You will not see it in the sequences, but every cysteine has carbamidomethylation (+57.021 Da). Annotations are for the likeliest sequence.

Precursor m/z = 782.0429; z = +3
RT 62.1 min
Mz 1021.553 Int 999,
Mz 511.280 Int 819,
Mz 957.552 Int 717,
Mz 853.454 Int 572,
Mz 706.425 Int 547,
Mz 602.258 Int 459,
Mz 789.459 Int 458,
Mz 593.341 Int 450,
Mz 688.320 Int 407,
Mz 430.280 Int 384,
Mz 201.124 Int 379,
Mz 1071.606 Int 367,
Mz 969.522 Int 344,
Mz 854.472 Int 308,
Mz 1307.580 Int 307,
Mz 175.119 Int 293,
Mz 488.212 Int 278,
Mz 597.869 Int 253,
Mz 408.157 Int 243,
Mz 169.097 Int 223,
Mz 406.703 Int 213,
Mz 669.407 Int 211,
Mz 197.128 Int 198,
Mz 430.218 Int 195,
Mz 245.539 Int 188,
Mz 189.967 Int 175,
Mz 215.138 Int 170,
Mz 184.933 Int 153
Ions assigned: y1+ +R (175.119) | y4+ +AAI (430.280) | y5+ +Y (593.341) | y6+ +L (706.425) | y7+ +M(ox) (853.454) | y9+ +PA (1021.553) | y9++ (511.280) | y7-CH4SO+ (789.459) | y9-CH4SO+ (957.552) | internal-PFNE (488.212) | internal-PFNEN (602.258)
Candidate: EM(ox)FLNAPFNENPAM(ox)LYAAIR
Confidence: 0.85
Modified residues: oxidation on M2 and oxidation on M14 | Elemental formula: C105H158N26O31S2 | Theoretical neutral mass: 2343.1028 Da | Bonds covered: 6 of 19 | Protein's organism: Anaerostipes caccae

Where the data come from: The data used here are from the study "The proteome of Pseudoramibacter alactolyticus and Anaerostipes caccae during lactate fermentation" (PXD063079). The study covers Anaerostipes caccae and Pseudoramibacter alactolyticus. Sample details: material: cells; time: mid-exponential phase. Enzymatic digestion was performed using trypsin. The measurements used Q Exactive as the mass spectrometer and HCD for fragmentation.